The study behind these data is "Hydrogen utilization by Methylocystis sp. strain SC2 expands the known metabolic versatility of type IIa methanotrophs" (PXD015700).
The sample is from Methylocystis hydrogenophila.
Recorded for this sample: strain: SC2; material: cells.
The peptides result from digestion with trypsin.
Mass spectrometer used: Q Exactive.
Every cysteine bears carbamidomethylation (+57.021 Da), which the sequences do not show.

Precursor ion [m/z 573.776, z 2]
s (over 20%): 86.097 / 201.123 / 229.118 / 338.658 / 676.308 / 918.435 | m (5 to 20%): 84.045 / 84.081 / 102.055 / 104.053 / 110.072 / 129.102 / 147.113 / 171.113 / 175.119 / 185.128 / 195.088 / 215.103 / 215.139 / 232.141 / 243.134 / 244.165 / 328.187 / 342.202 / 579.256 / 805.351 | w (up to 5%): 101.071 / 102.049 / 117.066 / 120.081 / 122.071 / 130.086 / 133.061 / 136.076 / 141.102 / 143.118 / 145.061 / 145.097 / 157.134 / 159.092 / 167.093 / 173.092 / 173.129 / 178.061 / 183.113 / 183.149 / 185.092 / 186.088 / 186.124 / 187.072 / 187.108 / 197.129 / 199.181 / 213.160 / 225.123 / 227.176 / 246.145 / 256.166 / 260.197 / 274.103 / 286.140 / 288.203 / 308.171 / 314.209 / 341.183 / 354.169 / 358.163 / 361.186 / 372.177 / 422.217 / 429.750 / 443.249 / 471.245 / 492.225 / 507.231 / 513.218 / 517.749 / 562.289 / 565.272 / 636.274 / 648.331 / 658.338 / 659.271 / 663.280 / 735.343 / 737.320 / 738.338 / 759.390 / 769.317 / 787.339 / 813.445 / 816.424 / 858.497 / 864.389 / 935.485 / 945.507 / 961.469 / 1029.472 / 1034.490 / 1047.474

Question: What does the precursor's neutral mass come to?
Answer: 1145.537 Da, the result of (m/z minus 1.00728) times 2.

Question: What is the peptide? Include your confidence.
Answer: VELEPSMEGR
ID confidence: 0.99
Not ruled out: -

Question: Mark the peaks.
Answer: 84.05 = imm(E-H2O) | 86.10 = imm(L/I) | 102.06 = imm(E) | 104.05 = imm(M) | 175.12 = y1 | 185.09 = PS internal | 187.07 = EG internal | 201.12 = a2 | 215.14 = EL-CO internal | 225.12 = EL-H2O internal | 229.12 = b2 | 232.14 = y2 | 243.13 = EL internal | 314.21 = a3 | 338.66 = y6++ | 342.20 = b3 | 354.17 = ELE-H2O internal | 361.19 = y3 | 372.18 = ELE internal | 443.25 = a4 | 471.25 = b4 | 492.23 = y4 | 579.26 = y5 | 676.31 = y6 | 787.34 = y7-H2O | 805.35 = y7 | 918.44 = y8 | 1029.47 = y9-H2O | 1047.47 = y9